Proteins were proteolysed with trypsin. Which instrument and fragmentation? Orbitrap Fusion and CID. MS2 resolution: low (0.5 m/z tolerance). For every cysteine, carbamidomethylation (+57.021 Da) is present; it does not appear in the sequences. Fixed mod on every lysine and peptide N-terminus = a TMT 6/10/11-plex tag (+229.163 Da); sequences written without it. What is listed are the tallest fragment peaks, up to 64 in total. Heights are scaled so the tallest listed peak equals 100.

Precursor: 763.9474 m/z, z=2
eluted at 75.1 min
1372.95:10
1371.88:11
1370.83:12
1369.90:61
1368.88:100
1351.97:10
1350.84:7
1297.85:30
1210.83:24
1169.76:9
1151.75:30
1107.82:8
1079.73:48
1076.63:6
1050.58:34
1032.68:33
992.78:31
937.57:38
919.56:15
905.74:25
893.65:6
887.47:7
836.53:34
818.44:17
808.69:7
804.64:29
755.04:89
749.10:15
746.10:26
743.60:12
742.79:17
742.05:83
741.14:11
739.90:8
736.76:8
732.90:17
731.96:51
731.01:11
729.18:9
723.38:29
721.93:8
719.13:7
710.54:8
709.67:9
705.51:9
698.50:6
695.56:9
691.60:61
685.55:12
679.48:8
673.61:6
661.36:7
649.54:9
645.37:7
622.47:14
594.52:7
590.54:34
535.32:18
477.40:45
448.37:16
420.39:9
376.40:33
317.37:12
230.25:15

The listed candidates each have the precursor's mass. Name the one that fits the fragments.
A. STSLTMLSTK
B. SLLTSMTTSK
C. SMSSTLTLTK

Chosen: C (SMSSTLTLTK). Matching b and y ions: 8 for A, 5 for B and 18 for C.

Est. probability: 0.99
Explained peaks:
317.37 → b1
376.40 → y1
420.39 → a2
448.37 → b2
477.40 → y2
535.32 → b3
590.54 → y3
594.52 → a4
622.47 → b4
673.61 → y4-H2O
691.60 → y4
705.51 → b5-H2O
723.38 → b5
755.04 → p-H2O²⁺
804.64 → y5
818.44 → b6-H2O
836.53 → b6
905.74 → y6
919.56 → b7-H2O
937.57 → b7
992.78 → y7
1032.68 → b8-H2O
1050.58 → b8
1079.73 → y8
1151.75 → b9
1210.83 → y9